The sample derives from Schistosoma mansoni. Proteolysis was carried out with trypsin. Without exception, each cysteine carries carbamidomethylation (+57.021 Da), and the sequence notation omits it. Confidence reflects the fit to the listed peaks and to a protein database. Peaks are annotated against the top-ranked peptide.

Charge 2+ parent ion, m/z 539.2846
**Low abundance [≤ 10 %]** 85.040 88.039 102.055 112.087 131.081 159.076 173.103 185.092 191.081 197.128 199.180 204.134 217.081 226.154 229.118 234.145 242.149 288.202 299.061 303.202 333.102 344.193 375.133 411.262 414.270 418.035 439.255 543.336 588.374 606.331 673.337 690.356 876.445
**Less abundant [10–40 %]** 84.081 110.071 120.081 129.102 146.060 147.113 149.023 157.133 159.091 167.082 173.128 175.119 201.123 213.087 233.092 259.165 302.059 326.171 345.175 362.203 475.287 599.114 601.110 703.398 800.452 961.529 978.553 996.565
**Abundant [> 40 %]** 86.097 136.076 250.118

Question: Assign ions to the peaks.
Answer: 147.11 [y1 +K], 234.15 [y2 +S], 362.20 [y3 +Q], 475.29 [y4 +I], 588.37 [y5 +I], 703.40 [y6 +D], 800.45 [y7 +P], 129.10 [y1-H2O], 344.19 [y3-H2O], 345.18 [y3-NH3], 250.12 [a2], 326.17 [internal PDI], 439.26 [internal PDII], 84.08 [immonium K-NH3], 86.10 [immonium L/I], 88.04 [immonium D], 136.08 [immonium Y]

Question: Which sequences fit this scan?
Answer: NYPDIIQSK
Certainty: very high, 99%